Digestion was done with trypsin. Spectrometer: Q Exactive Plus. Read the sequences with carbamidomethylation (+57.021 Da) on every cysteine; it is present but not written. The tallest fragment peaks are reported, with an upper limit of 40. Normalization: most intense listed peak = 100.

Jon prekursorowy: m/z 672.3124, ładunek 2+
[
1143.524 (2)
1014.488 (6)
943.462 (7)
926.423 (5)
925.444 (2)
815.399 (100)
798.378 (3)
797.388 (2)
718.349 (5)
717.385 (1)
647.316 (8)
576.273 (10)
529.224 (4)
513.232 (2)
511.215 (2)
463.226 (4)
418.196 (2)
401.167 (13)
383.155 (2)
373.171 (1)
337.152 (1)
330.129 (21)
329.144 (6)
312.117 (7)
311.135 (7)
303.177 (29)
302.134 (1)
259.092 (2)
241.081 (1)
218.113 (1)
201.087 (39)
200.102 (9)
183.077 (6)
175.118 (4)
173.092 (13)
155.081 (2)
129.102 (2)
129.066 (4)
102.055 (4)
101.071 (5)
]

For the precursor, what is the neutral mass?
Mass (neutral) 1342.610 Da, computed as (m/z − 1.00728) × 2.

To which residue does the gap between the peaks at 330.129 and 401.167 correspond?
For a gap of 71.038, the match is alanine (A), with residue mass 71.037.

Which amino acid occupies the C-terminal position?
Arginine, written R.

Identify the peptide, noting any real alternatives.
AEEAQPAAGTDQR
Match probability: 99%

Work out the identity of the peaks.
175.12: y1, 303.18: y2, 576.27: y5, 647.32: y6, 718.35: y7, 815.40: y8, 943.46: y9, 1014.49: y10, 1143.52: y11, 201.09: b2, 330.13: b3, 401.17: b4, 529.22: b5, 926.42: b10, 797.39: y8-H2O, 798.38: y8-NH3, 925.44: y9-H2O, 463.23: y9-H2O++, 183.08: b2-H2O, 312.12: b3-H2O, 383.16: b4-H2O, 511.22: b5-H2O, 173.09: a2, 302.13: a3, 373.17: a4, 129.07: int. AG, 200.10: int. AQ, 241.08: int. EE-H2O, 259.09: int. EE, 311.14: int. EAQ-H2O, 329.14: int. EAQ, 513.23: int. PAAGTD, 101.07: immonium Q, 102.06: immonium E

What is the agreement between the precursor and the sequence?
The calculated m/z equals 672.3129; accordingly, the error equals -0.8 ppm.

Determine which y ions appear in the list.
y1, y2, y5, y6, y7, y8, y9, y10 and y11.

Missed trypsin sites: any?
No missed cleavages.

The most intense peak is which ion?
It is y8 at m/z 815.399: the last 8 residues (PAAGTDQR), charge 1+.